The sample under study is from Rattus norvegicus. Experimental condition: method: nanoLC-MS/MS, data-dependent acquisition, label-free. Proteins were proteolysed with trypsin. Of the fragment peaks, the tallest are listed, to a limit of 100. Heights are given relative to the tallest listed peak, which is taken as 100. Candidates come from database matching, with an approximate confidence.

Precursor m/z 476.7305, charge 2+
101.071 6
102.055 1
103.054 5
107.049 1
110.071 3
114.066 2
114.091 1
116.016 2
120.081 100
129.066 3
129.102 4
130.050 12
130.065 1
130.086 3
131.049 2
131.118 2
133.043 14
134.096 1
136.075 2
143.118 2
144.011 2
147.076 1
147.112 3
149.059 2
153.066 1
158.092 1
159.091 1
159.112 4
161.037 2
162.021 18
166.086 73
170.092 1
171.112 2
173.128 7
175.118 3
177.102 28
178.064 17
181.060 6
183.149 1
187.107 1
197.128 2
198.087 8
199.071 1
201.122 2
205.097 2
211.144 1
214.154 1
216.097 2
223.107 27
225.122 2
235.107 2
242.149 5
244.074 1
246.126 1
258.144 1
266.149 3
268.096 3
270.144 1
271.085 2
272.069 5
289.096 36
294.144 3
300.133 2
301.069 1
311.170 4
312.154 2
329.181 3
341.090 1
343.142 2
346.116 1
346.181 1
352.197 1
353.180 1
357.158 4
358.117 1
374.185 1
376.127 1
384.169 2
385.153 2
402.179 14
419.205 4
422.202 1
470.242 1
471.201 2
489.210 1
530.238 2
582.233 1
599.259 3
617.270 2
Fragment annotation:
| m/z | ion |
|---|---|
| 166.086 | y1 |
| 223.107 | y2 |
| 289.096 | b2 |
| 402.179 | b3 |
| 530.238 | b4 |
| 617.270 | b5 |
| 205.097 | y2-18 |
| 271.085 | b2-18 |
| 272.069 | b2-17 |
| 384.169 | b3-18 |
| 385.153 | b3-17 |
| 599.259 | b5-18 |
| 133.043 | a1 |
| 374.185 | a3 |
| 143.118 | LG-28 internal |
| 171.112 | LG internal |
| 173.128 | SL-28 internal |
| 198.087 | QS-18 internal |
| 201.122 | SL internal |
| 214.154 | QL-28 internal |
| 216.097 | QS internal |
| 242.149 | QL internal |
| 258.144 | SLG internal |
| 311.170 | LQS-18 internal |
| 329.181 | LQS internal |
| 101.071 | Imm-Q |
| 120.081 | Imm-F |
Peptide candidates:
- C(cam)QLQSLGF [99%]
Monoisotopic mass: 951.4484 Da | Explained intensity: 64% | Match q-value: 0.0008 | Order not shown by the fragments: C1-Q2